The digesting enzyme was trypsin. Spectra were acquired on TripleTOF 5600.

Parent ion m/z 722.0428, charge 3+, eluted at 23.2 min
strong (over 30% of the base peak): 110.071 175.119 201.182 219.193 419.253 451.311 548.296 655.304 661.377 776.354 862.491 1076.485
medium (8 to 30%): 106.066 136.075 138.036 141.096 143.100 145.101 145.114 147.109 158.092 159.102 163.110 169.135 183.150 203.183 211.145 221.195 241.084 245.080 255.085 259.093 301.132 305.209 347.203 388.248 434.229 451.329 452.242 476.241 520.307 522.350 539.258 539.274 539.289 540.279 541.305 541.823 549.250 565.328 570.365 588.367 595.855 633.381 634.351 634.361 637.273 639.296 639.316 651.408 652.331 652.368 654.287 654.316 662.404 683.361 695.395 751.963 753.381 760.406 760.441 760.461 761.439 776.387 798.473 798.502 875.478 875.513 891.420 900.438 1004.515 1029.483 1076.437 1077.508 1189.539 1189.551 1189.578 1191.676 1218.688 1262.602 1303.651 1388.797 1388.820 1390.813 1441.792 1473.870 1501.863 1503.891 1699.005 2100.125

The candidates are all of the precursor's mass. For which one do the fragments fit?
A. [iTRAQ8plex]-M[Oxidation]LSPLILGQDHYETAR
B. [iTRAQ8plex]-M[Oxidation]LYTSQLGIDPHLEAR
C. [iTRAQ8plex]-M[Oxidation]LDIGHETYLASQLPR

A, namely [iTRAQ8plex]-M[Oxidation]LSPLILGQDHYETAR. Matching b and y ions: 12 for A, 3 for B and 3 for C.

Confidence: 99%
Peak identities:
immonium H 110.07
immonium Y 136.08
y1-NH3 158.09
y1 175.12
cleaved tag 305.21
y3 347.20
b1 452.24
y4 476.24
b2 565.33
b3-CH4SO 588.37
b3-H2O 634.35
y5 639.32
b3 652.37
y6 776.35
b5-CH4SO 798.50
b5 862.49
y9 1076.49
y10 1189.55
b10 1388.80